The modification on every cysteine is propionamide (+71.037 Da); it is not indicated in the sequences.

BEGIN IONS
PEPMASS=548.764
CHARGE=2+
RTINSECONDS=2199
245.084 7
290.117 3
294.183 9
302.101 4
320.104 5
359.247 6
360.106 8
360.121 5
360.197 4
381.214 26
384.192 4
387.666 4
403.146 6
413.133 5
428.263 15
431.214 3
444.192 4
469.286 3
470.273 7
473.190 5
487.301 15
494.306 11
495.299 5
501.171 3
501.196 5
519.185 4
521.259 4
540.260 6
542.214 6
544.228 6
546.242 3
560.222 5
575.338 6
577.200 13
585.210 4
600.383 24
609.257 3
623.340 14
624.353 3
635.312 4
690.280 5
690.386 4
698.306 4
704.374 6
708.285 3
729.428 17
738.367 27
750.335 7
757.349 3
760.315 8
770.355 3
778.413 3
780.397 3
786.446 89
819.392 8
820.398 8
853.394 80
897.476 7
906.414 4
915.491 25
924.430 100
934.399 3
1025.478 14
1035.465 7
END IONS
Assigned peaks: 294.183 [y2] | 302.101 [ADD internal] | 360.106 [DDE internal] | 381.214 [y3] | 403.146 [TADD internal] | 473.190 [DDEL internal] | 585.210 [b6-H2O] | 623.340 [y5] | 698.306 [b7-H2O] | 738.367 [y6] | 853.394 [y7] | 906.414 [y8-H2O] | 924.430 [y8] | 1025.478 [y9]
Best match: ATADDELSFK
ID confidence: 0.99
Competing matches: none found
Elemental formula: C47H73N11O19
Calculated monoisotopic mass: 1095.5084 Da
Intensity explained: 43%
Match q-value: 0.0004
Protein match: Growth factor receptor-bound protein 2 (GRB2, P62993)
Taxon: Homo sapiens
Measured neutral mass: 1095.513 Da

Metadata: The biological material was derived from Homo sapiens. Experimental condition: material: cerebral cortex; clinical group: Alzheimer disease; extract: sarkosyl-insoluble fraction. The proteins had been digested by trypsin. The instrument used was timsTOF Pro.